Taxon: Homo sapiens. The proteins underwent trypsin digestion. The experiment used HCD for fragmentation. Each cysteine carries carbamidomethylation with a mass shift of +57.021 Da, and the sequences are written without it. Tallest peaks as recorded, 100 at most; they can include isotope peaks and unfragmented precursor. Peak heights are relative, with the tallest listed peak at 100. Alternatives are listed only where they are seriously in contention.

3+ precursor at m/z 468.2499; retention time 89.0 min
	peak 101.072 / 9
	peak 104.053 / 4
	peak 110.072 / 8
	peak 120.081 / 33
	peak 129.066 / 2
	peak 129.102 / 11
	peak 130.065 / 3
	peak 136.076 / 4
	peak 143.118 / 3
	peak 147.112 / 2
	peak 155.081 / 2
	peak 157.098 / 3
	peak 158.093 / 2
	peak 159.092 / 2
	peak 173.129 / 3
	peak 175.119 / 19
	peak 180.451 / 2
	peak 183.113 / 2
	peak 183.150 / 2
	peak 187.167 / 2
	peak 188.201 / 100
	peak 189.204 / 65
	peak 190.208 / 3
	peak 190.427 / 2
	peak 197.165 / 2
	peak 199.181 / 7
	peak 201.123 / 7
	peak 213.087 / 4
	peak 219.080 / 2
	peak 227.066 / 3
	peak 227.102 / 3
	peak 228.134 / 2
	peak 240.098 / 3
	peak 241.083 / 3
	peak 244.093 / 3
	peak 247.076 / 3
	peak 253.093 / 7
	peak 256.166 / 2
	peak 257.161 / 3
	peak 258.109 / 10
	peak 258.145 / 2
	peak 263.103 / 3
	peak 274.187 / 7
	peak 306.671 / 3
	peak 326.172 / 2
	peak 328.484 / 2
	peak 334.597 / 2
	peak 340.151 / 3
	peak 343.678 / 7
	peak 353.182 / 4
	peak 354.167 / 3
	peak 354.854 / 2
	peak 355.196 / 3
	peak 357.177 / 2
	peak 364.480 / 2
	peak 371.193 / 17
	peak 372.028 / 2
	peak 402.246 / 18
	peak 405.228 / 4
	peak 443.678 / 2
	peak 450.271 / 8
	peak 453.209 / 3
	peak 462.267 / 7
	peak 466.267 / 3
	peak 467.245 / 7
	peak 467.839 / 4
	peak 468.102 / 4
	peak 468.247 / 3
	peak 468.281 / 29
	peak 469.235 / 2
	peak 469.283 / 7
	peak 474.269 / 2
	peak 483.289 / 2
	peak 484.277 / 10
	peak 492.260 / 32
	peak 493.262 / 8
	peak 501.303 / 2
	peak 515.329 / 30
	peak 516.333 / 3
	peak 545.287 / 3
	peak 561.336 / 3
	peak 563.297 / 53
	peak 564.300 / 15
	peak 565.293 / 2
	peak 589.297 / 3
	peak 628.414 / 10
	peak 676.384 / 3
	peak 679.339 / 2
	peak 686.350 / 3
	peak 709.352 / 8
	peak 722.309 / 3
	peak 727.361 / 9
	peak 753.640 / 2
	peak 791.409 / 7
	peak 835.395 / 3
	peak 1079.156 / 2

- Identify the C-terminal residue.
  R = arginine.

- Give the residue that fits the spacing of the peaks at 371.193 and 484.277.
  Subtraction gives 113.084, which matches the residue mass of leucine or isoleucine (L/I) (113.084).

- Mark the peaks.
  a1+	101.072
immonium M	104.053
y1-NH3+	158.093
y1+	175.119
b2-H2O+	240.098
b2-NH3+	241.083
y2-NH3+	257.161
b2+	258.109
y2+	274.187
b3-H2O+	353.182
b3-NH3+	354.167
int IQD	357.177
b3+	371.193
y3+	405.228
b4-H2O+	466.267
parent+++	468.247
b4+	484.277
y4+	492.260
y4+ isotope	493.262
y5-H2O+	545.287
y5+	563.297
y5+ isotope	564.300
y6+	676.384
b6-H2O+	709.352
b6+	727.361
y7+	791.409

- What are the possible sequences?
  QEIIQDLASMVR
Confidence in the match: secure, 99%
Also possible: none close

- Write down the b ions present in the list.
  b2, b3, b4 and b6.

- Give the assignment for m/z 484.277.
  m/z 484.277 = b4+; the first 4 residues (QEII), charge 1+.

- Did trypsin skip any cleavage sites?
  No site was missed.